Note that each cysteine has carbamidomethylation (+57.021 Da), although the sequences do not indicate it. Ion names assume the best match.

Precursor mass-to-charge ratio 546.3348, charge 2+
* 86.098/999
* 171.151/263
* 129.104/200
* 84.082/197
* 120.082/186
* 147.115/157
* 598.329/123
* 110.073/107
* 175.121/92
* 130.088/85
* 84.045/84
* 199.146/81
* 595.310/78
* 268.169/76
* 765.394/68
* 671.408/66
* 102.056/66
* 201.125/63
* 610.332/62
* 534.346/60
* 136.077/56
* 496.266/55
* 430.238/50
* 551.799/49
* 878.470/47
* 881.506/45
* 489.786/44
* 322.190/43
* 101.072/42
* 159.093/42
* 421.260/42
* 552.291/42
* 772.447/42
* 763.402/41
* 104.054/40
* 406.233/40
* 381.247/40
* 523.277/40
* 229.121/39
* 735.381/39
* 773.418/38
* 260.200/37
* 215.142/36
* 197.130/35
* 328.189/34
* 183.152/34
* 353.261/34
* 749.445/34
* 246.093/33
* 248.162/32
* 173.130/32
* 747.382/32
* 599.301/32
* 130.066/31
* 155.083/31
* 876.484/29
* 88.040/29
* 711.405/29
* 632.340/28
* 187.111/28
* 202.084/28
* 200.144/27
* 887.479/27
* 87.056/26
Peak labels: 147.115 (y1+), 430.238 (y4+), 598.329 (y6+), 711.405 (y7+), 881.506 (y9+), 489.786 (y10++), 268.169 (b3+), 381.247 (b4+), 129.104 (y1-H2O+), 130.088 (y1-NH3+), 183.152 (a2+), 84.082 (imm K-NH3), 86.098 (imm L/I), 88.040 (imm D)
Ranked matches:
#1 LPGLLPAPADK: 0.99
Modifications: none | Calculated mass: 1090.6386 Da | Precursor error: +15.0 ppm | Explained intensity: 44% | Protein's organism: Homo sapiens

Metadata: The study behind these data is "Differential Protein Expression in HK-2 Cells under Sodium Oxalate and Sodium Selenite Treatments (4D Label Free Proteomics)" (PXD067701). This one is from Homo sapiens. Recorded for this sample: strain: HK-2; material: cells; treatment: sodium oxalate. The digest was prepared with trypsin. Acquisition: HCD on Q Exactive.